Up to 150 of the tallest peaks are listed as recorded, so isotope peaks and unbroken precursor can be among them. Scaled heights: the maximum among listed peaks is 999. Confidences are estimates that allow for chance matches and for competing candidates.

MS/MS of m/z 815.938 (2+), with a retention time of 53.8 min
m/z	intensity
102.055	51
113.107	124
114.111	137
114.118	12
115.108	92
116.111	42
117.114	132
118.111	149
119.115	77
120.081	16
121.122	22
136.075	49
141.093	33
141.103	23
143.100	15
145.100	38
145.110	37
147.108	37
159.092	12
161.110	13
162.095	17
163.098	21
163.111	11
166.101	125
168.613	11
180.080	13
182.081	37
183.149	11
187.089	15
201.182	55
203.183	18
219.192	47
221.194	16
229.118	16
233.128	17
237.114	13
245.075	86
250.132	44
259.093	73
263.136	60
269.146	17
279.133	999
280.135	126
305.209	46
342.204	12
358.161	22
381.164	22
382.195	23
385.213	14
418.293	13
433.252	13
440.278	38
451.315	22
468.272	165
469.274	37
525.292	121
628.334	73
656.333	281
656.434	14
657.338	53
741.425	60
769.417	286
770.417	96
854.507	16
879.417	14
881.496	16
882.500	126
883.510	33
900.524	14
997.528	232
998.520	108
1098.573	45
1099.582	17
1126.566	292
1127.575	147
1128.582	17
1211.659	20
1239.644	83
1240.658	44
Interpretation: [+304.2054]-YGMLIDELLPY - confident, 99%
Calculated monoisotopic mass: 1629.8631 Da | Matched intensity: 80% | Bonds covered: 10 of 10 | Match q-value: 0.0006 | Stretches of unproven order: none
Ions assigned: 102.055: imm. E; 113.107: tag reporter; 114.111: tag reporter; 114.118: tag reporter; 115.108: tag reporter; 116.111: tag reporter; 117.114: tag reporter; 118.111: tag reporter; 119.115: tag reporter; 121.122: tag reporter; 136.075: imm. Y; 182.081: y1+; 229.118: internal ID; 245.075: internal DE; 279.133: y2+; 280.135: y2+ isotope; 305.209: intact tag; 358.161: internal IDE; 440.278: a1+; 468.272: b1+; 469.274: b1+ isotope; 525.292: b2+; 628.334: a3+; 656.333: b3+; 657.338: b3+ isotope; 741.425: a4+; 769.417: b4+; 770.417: b4+ isotope; 854.507: a5+; 882.500: b5+; 883.510: b5+ isotope; 997.528: b6+; 1098.573: a7+; 1099.582: a7+ isotope; 1126.566: b7+; 1127.575: b7+ isotope; 1128.582: b7+ 2nd isotope; 1211.659: a8+; 1239.644: b8+; 1240.658: b8+ isotope

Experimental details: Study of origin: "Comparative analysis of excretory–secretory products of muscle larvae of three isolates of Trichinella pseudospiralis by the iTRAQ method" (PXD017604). The sample comes from Trichinella pseudospiralis. ES proteins digested enzymatically, labelled with iTRAQ (113/117 USA, 114/118 AUS, 115/119 RUS), pooled and fractionated; LC-MS/MS on Q Exactive. Conditions of this sample: material: excretory-secretory products of muscle larvae; time: muscle larva stage; isolates mixed: USA, Australia, Russia (2 channels each). The sample was digested using trypsin. The peptides were measured on Q Exactive.